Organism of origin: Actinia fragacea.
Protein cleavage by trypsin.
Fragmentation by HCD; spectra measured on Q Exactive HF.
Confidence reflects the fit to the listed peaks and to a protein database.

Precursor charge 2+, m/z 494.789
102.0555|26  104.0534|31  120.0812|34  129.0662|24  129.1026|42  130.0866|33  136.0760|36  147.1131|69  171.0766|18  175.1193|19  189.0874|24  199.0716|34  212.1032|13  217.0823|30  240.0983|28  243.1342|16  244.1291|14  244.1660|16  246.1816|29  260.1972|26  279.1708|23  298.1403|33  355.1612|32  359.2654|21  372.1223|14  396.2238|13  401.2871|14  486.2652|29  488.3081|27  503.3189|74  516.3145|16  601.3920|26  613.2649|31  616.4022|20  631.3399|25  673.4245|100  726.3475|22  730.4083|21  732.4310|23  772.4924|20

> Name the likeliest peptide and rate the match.
ESVGLGSVIK
Confidence in the match: very strong, 99%

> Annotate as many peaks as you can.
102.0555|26[a1]  104.0534|31[unknown]  120.0812|34[unknown]  129.0662|24[unknown]  129.1026|42[y1-H2O]  130.0866|33[y1-NH3]  136.0760|36[unknown]  147.1131|69[y1]  171.0766|18[unknown]  175.1193|19[unknown]  189.0874|24[a2]  199.0716|34[b2-H2O]  212.1032|13[unknown]  217.0823|30[b2]  240.0983|28[unknown]  243.1342|16[unknown]  244.1291|14[int. SVG]  244.1660|16[unknown]  246.1816|29[unknown]  260.1972|26[y2]  279.1708|23[unknown]  298.1403|33[b3-H2O]  355.1612|32[b4-H2O]  359.2654|21[y3]  372.1223|14[unknown]  396.2238|13[unknown]  401.2871|14[unknown]  486.2652|29[unknown]  488.3081|27[unknown]  503.3189|74[y5]  516.3145|16[unknown]  601.3920|26[unknown]  613.2649|31[unknown]  616.4022|20[y6]  631.3399|25[unknown]  673.4245|100[y7]  726.3475|22[unknown]  730.4083|21[unknown]  732.4310|23[unknown]  772.4924|20[y8]

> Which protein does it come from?
Protocadherin-like protein (LOC116305706, A0A6P8J133, Actinia tenebrosa), residues 2020 to 2029.

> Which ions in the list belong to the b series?
b2.

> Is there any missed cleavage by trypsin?
The peptide contains none.